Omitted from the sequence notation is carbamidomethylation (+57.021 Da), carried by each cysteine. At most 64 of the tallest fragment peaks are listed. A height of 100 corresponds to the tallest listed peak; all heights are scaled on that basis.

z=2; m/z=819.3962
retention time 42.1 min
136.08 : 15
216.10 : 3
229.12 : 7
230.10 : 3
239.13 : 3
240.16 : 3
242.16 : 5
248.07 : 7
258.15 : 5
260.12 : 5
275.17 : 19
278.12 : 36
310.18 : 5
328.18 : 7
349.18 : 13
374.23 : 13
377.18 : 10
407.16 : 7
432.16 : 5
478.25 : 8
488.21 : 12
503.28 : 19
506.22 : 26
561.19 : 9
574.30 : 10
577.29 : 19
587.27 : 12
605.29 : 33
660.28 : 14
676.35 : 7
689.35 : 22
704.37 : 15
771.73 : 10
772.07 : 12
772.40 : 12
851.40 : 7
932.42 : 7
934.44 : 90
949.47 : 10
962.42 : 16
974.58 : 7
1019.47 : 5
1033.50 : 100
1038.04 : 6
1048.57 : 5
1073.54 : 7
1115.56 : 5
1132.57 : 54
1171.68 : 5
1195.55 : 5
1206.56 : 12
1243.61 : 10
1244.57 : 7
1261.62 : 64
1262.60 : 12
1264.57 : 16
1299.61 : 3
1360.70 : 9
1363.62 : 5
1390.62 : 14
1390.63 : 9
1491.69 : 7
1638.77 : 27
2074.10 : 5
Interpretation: GGYVEVVNMDAEVQK
Confidence in the match: 99%
PTMs: none | Calculated monoisotopic mass: 1636.7767 Da | Mass error: +0.7 ppm | Explained intensity: 62% | Cleavages seen: 10 of 14 | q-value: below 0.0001
Peak identities:
136.08,immonium Y
278.12,b3
374.23,y3
377.18,b4
488.21,b5-H2O
503.28,y4
506.22,b5
587.27,b6-H2O
605.29,b6
689.35,y6
704.37,b7
932.42,b9-NH3
934.44,y8
1033.50,y9
1115.56,y10-NH3
1132.57,y10
1243.61,y11-H2O
1244.57,y11-NH3
1261.62,y11
1264.57,b12
1360.70,y12
1363.62,b13
1491.69,b14

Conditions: The protein sample was treated with trypsin for digestion.